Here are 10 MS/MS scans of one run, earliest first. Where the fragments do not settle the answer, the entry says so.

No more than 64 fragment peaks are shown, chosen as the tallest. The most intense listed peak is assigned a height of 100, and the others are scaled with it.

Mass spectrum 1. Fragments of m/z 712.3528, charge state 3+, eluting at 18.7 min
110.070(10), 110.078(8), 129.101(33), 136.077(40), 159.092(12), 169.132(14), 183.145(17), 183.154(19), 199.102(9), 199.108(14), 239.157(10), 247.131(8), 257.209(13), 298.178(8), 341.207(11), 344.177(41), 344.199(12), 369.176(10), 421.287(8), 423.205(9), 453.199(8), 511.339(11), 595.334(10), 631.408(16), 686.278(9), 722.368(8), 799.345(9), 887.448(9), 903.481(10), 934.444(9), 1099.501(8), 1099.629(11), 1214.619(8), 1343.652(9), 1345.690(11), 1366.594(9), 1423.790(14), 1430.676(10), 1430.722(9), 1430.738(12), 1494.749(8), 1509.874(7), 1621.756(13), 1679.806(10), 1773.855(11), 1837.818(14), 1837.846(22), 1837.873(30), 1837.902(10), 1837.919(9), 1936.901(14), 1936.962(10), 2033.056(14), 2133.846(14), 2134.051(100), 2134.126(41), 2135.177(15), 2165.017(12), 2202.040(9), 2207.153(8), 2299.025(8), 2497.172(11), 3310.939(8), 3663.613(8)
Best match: TPVSEDM(+15.99)LGRVFNGSGKPID
Chance of being right: 0.60
Could also be: something else 0.40
Assignments: y3 = 344.177 | y17 = 1837.873 | b2 = 199.108 | b17-H2O = 1773.855 | y18 = 1936.962 | b17-H2O++ = 887.448 | b3 = 298.178 | y2 = 247.131

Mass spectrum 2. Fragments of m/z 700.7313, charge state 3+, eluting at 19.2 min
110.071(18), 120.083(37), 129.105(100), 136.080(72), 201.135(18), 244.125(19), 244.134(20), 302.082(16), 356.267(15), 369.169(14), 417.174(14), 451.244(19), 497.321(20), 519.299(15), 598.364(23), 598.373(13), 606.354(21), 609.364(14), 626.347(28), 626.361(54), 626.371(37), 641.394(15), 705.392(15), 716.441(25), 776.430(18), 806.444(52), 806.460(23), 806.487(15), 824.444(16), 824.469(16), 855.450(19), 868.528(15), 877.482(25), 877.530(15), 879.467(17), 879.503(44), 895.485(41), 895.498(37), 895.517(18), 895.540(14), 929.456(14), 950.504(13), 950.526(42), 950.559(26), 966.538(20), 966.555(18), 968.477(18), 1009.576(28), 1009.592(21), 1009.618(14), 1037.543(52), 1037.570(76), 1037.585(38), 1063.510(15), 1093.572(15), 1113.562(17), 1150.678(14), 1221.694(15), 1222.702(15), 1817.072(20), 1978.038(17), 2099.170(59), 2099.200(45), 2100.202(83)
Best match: RIINEPTAAAIAYGLDKKVG
Chance of being right: 0.90
Monoisotopic mass: 2099.1739 Da
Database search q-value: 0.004
Assignments: b10 = 1037.570 | b5 = 626.361 | b7-H2O = 806.444 | y8 = 879.503 | y9 = 950.526 | b8 = 895.498 | a10 = 1009.576 | b8-H2O = 877.482 | y7 = 716.441 | a5 = 598.364 | b9 = 966.538 | b4 = 497.321 | b7 = 824.469 | int. KKV = 356.267 | b10++ = 519.299 | b6-H2O = 705.392 | b12 = 1221.694 | b12 iso1 = 1222.702 | y6-H2O = 641.394 | b11 = 1150.678

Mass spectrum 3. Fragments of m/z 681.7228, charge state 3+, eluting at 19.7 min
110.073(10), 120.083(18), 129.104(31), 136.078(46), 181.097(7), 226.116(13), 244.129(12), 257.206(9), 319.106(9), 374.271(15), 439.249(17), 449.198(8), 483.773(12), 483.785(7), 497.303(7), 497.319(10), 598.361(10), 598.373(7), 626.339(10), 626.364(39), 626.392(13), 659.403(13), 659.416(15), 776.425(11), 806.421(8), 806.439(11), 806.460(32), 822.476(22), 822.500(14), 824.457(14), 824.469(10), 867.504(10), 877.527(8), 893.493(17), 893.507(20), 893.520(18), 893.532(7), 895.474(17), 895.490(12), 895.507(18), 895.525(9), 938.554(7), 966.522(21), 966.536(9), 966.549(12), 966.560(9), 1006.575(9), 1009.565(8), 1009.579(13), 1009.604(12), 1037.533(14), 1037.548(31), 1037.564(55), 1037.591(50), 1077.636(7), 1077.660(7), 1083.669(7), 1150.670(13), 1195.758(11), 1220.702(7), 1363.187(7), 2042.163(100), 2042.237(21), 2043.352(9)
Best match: RIINEPTAAAIAYGLDKKV
Chance of being right: 0.99
Monoisotopic mass: 2042.1524 Da
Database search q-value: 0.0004
Assignments: b10 = 1037.564 | immonium Y = 136.078 | b5 = 626.364 | b7-H2O = 806.460 | y7 = 822.476 | y8 = 893.507 | b8 = 895.507 | b8-H2O++ = 439.249 | y3 = 374.271 | b7 = 824.457 | a10 = 1009.579 | b11 = 1150.670 | y6 = 659.403 | b9++ = 483.773 | int. TAA = 244.129 | b4 = 497.319 | a8 = 867.504 | y9 = 1006.575 | b9 = 966.536 | y10 = 1077.636

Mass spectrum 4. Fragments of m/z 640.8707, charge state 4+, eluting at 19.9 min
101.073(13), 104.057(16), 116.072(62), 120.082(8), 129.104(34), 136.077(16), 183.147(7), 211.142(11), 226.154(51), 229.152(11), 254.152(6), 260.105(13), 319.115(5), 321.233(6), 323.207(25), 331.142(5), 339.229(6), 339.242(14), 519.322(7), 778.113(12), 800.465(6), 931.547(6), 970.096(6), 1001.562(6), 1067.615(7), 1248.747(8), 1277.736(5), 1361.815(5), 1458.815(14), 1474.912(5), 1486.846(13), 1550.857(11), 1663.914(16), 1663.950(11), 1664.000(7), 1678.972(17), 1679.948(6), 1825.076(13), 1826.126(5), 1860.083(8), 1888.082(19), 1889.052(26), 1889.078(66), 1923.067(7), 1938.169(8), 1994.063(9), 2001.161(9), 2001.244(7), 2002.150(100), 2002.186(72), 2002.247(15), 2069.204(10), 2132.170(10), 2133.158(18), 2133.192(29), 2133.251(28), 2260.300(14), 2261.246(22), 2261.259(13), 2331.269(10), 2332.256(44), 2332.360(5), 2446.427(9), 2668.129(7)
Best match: LPKPPKPVSKM(+15.99)RMATPLLMQALP
Chance of being right: 0.40
Could also be: LPKPPKPVSKMRM(+15.99)ATPLLMQALP 0.40; LPKPPKPVSKMRMATPLLM(+15.99)QALP 0.10
Too few site-determining ions to place the modification firmly.
Assignments for the leading candidate: b18 = 2002.186 | b17 = 1889.078 | y1 = 116.072 | b19 = 2133.192 | int. PKP = 323.207 | b15 = 1678.972 | b3 = 339.242 | b20 = 2261.259 | b21+++ = 778.113 | b2 = 211.142 | y2 = 229.152 | b19-CH4SO = 2069.204 | b18-CH4SO = 1938.169 | a2 = 183.147 | b3-H2O = 321.233 | int. MQA = 331.142

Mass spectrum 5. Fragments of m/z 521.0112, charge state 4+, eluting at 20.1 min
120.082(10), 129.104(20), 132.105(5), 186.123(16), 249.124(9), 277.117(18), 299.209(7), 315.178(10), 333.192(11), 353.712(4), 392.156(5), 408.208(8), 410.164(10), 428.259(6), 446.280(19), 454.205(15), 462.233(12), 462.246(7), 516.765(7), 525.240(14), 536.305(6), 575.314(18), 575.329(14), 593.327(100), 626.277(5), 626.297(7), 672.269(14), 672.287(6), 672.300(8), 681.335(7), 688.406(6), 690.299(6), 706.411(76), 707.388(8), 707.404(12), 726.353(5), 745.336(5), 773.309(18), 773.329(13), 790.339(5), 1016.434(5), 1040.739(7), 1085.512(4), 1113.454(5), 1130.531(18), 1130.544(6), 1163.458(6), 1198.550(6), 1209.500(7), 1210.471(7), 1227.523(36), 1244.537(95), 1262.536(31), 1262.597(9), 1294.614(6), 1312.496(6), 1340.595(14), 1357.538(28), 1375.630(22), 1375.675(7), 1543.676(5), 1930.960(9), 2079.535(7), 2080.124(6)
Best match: EGERAM(+15.99)TKDNNLLGKFEL
Chance of being right: 0.90
Monoisotopic mass: 2080.0259 Da
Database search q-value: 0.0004
Assignments: y5 = 593.327 | b11-H2O = 1244.537 | y6 = 706.411 | b11 = 1262.536 | b12 = 1375.630 | y5-H2O = 575.314 | int. FE = 277.117 | int. GK = 186.123 | b4-H2O = 454.205 | b6-H2O = 672.269 | b5-H2O = 525.240 | b7-H2O = 773.329 | int. GKFE = 462.233 | int. GKF = 333.192 | immonium F = 120.082 | int. FE-CO = 249.124 | y3 = 408.208 | int. LGK = 299.209 | prec-NH3++++ = 516.765 | b6 = 690.299 | y6-H2O = 688.406 | y4 = 536.305 | b9-H2O = 1016.434 | y6++ = 353.712

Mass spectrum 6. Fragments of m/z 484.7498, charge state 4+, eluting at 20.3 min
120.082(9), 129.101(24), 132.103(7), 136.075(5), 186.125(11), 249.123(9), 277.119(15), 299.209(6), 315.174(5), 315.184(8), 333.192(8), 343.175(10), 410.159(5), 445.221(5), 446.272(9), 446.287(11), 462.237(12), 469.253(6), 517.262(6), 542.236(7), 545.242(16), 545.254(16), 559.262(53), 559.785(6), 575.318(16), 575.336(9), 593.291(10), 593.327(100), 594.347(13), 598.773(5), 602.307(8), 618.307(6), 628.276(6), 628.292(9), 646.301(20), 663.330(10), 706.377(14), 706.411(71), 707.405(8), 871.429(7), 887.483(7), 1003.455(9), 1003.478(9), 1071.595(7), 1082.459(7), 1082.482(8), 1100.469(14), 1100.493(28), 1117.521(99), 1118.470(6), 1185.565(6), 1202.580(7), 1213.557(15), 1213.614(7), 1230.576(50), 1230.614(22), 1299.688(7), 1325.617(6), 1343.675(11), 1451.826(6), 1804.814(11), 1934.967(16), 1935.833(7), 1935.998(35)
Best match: GERAMTKDNNLLGKFEL
Chance of being right: 0.99
Monoisotopic mass: 1934.9884 Da
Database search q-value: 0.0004
Assignments: y5 = 593.327 | b10 = 1117.521 | y6 = 706.411 | b10++ = 559.262 | b11 = 1230.576 | prec = 1935.998 | b6 = 646.301 | y5-H2O = 575.318 | b5 = 545.254 | int. FE = 277.119 | b11-NH3 = 1213.557 | b10-NH3 = 1100.469 | int. GKFE = 462.237 | int. GK = 186.125 | b12 = 1343.675 | b3 = 343.175 | b12-H2O++ = 663.330 | b9 = 1003.455 | b6-H2O = 628.292 | immonium F = 120.082 | int. FE-CO = 249.123 | b16+++ = 602.307 | int. GKF = 333.192 | y1 = 132.103 | b8-H2O = 871.429 | int. LGK = 299.209 | a6 = 618.307 | a3 = 315.174 | b8++ = 445.221

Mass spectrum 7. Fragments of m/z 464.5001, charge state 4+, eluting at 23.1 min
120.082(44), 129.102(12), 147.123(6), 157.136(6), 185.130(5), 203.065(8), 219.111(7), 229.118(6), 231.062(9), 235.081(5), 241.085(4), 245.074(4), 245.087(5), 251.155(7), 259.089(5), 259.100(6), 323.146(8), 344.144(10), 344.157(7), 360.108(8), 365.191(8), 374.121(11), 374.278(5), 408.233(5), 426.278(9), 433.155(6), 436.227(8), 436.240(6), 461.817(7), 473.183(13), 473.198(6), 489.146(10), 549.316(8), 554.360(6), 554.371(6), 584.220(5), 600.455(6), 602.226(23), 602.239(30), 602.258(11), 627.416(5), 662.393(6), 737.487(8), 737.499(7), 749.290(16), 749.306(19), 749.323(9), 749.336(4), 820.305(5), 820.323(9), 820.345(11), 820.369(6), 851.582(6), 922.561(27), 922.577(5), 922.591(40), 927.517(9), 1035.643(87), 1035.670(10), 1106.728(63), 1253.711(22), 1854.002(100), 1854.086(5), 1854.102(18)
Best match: LDDEEFALANHLIKVK
Chance of being right: 0.99
Monoisotopic mass: 1853.9887 Da
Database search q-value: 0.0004
Assignments: immonium F = 120.082 | b5 = 602.226 | b6 = 749.306 | b4 = 473.183 | y1-H2O = 129.102 | int. DEE = 374.121 | b7 = 820.345 | y9 = 1035.670 | int. DDEE = 489.146 | b3 = 344.144 | y7++ = 426.278 | int. ANH = 323.146 | int. LANH = 436.227 | int. NHL = 365.191 | y6 = 737.499 | y5 = 600.455 | b2 = 229.118 | y3 = 374.278 | b5-H2O = 584.220 | y8 = 922.577

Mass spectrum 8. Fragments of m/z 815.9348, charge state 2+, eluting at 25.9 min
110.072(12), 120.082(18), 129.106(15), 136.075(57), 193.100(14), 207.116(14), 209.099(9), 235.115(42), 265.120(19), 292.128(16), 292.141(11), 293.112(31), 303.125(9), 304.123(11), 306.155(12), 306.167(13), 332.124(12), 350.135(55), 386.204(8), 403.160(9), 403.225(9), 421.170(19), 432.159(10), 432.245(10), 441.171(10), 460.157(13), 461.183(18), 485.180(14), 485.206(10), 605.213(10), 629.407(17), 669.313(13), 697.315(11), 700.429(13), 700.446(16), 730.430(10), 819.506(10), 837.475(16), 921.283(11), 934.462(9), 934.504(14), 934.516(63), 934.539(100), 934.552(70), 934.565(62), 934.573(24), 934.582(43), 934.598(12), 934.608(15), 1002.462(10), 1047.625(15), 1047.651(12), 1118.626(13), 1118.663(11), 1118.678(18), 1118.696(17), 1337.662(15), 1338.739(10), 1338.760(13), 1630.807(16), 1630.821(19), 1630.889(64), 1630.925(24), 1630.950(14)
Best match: YEGYALPHAILRLD
Chance of being right: 0.99
Monoisotopic mass: 1629.8515 Da
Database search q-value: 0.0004
Assignments: y8 = 934.552 | immonium Y = 136.075 | b3 = 350.135 | b2 = 293.112 | int. EGYA = 421.170 | a2 = 265.120 | y5 = 629.407 | int. GYA = 292.128 | y9 = 1047.625 | y6 = 700.429 | y12 = 1338.760 | immonium H = 110.072 | b3-H2O = 332.124 | int. PHA = 306.155 | b6 = 697.315 | y10 = 1118.663 | b9 = 1002.462 | y3 = 403.225 | y3-NH3 = 386.204

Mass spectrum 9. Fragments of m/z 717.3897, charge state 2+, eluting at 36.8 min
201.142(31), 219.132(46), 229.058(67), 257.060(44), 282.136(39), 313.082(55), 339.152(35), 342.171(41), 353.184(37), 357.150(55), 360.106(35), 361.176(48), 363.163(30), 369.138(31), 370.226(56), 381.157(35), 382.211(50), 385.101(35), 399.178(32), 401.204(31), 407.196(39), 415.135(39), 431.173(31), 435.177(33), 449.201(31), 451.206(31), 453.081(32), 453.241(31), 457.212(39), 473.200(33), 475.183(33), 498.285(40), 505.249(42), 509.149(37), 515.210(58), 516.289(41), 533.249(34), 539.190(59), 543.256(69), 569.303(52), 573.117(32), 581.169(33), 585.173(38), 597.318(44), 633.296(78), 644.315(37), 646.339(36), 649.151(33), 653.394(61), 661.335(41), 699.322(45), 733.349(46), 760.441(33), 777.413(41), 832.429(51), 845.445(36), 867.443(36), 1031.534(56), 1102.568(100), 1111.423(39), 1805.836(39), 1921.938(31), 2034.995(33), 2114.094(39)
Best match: EAVAYGAAVQAAILS
Chance of being right: 0.90
Monoisotopic mass: 1432.7562 Da
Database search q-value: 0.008
Assignments: b12 = 1102.568 | b11 = 1031.534 | b9 = 832.429 | b8 = 733.349 | y2 = 219.132 | b7-H2O = 644.315 | b4-H2O = 353.184

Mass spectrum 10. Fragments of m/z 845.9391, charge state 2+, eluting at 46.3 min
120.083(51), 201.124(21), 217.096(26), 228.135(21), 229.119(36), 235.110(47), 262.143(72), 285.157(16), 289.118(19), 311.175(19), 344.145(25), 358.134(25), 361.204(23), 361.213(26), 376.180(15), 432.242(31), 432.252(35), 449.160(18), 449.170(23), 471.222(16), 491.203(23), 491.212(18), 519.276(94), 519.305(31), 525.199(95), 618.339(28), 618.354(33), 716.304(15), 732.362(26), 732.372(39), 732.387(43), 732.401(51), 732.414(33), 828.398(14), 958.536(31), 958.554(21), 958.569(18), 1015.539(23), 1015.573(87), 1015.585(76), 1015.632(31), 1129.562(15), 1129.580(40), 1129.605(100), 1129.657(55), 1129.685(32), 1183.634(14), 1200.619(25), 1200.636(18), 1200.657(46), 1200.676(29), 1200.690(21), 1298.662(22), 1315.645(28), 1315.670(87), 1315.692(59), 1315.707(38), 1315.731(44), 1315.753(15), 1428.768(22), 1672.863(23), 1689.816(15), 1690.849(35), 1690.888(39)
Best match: FDIDANGILNVSAVDK
Chance of being right: 0.99
Monoisotopic mass: 1689.8574 Da
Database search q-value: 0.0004
Assignments: y11 = 1129.605 | y5 = 519.276 | y10 = 1015.573 | y2 = 262.143 | y13 = 1315.692 | immonium F = 120.083 | a2 = 235.110 | y12 = 1200.657 | y7 = 732.387 | prec = 1690.849 | y4 = 432.242 | y6 = 618.339 | int. DID = 344.145 | int. DANG = 358.134 | y3 = 361.204 | y13-NH3 = 1298.662 | y14 = 1428.768 | y9 = 958.554 | b4 = 491.212 | int. NGI = 285.157 | b3 = 376.180 | b8-H2O = 828.398 | y12-NH3 = 1183.634

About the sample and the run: Sample from Homo sapiens. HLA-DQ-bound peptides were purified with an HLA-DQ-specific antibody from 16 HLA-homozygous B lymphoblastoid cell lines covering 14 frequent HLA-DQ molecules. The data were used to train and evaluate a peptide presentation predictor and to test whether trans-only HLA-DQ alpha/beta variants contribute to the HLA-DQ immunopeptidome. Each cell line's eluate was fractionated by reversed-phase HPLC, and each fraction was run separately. Digestion protocol: none (no protease). For these measurements the instrument was TripleTOF 5600.